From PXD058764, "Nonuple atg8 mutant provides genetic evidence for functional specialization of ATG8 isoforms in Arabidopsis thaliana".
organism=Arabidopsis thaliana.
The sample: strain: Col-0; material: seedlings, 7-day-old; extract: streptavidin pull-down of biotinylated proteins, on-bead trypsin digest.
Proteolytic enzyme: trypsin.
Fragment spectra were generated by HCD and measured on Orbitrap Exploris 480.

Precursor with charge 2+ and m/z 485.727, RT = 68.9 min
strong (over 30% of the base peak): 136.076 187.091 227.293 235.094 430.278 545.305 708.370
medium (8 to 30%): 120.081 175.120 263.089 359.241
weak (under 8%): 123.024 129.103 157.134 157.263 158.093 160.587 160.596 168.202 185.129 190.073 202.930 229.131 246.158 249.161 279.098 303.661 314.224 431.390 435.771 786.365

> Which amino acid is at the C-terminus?
Arginine, symbol R.

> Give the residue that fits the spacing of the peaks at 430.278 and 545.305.
Gap of 115.027 observed, consistent with residue mass 115.027 for aspartate (D).

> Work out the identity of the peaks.
175.120 y1, 246.158 y2, 359.241 y3, 430.278 y4, 545.305 y5, 708.370 y6, 263.089 b2, 158.093 y1-17, 229.131 y2-17, 235.094 a2, 157.134 AI-28 internal, 185.129 AI internal, 279.098 YD internal, 136.076 Imm-Y

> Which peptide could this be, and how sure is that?
C(mmts)LYDAIAR (confidence 0.99)

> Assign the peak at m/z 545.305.
m/z 545.305 = y5; the last 5 residues (DAIAR), charge 1+.

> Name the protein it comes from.
CBS domain-containing protein CBSCBSPB4 (CBSCBSPB4, Q0WLC7), residues 178 to 185; the same sequence is also encoded elsewhere (other genes: 4).